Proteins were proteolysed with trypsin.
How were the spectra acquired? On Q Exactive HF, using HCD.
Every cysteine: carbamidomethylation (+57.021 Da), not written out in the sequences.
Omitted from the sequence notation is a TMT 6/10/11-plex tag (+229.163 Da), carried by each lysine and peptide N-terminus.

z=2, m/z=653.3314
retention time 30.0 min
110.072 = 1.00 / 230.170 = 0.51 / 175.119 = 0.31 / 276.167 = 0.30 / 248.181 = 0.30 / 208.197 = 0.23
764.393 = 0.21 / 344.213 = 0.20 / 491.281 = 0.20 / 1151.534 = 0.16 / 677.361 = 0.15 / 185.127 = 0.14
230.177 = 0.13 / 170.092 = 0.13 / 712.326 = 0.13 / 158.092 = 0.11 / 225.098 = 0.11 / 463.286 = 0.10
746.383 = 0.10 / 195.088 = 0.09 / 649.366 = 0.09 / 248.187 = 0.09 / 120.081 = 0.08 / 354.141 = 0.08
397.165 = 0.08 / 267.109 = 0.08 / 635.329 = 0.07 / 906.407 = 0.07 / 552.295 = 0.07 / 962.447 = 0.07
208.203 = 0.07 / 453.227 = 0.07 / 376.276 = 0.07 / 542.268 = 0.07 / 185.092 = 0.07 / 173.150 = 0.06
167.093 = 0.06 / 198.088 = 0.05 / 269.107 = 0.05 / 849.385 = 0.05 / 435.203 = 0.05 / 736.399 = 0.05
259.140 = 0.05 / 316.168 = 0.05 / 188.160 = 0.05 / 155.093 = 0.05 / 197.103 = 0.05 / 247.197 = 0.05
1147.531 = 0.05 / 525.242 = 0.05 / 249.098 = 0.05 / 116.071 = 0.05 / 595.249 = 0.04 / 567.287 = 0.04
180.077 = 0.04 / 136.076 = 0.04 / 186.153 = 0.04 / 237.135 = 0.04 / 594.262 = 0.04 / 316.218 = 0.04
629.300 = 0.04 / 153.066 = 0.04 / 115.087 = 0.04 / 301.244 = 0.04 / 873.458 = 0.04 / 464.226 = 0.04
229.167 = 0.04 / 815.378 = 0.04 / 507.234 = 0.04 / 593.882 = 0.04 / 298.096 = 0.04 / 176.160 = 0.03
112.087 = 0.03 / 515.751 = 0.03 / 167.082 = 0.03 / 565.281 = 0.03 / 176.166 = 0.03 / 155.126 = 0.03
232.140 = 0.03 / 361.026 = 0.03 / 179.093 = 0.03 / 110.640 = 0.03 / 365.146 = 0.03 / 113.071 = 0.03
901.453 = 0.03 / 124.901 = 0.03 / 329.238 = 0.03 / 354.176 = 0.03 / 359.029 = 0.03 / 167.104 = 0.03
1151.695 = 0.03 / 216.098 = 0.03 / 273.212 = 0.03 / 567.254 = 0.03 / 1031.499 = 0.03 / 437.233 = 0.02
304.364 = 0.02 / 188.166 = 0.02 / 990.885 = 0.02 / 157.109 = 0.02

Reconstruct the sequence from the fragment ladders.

The precursor's neutral mass is 1304.648 Da, given m/z 653.3314 and charge 2+.

Start at 19.018 (water plus a proton) and follow the y series from the C-terminus:
y1 175.119: +156.101 = R
y2 276.167: +101.048 = T
y4 542.268: +266.101 = tentatively E + H, order unknown
y5 629.300: +87.032 = S
y6 815.378: +186.078 = W
y7 962.447: +147.069 = F
Last y -> MH+ (whole peptide): 343.21 = N with the terminal +229.16

b ladder from the N-terminus, baseline proton = 1.007:
b1 344.213: +343.206 = N with the terminal +229.16
b2 491.281: +147.068 = F
b3 677.361: +186.080 = W
b4 764.393: +87.032 = S
b5 901.453: +137.060 = H
Difference between MH+ less water and the last b ion: 386.19 = a gap (residues unknown)

Joining the ladders at b 901.453 and y 276.167: 129.04 = E

The peptide assignment is NFWSHETR, for which the calculated mass is 1304.646 Da.

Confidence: high, 99%
Labelled peaks:
110.072  immonium H
112.087  immonium R-NH3
120.081  immonium F
157.109  y1-H2O+
158.092  y1-NH3+
175.119  y1+
197.103  SH-CO internal
225.098  SH internal
230.170  intact tag
249.098  HE-H2O internal
259.140  y2-NH3+
267.109  HE internal
276.167  y2+
316.218  a1+
344.213  b1+
354.141  SHE internal
463.286  a2+
491.281  b2+
507.234  b6-NH3++
515.751  b6++
525.242  y4-NH3+
542.268  y4+
629.300  y5+
649.366  a3+
677.361  b3+
736.399  a4+
746.383  b4-H2O+
764.393  b4+
815.378  y6+
873.458  a5+
901.453  b5+
962.447  y7+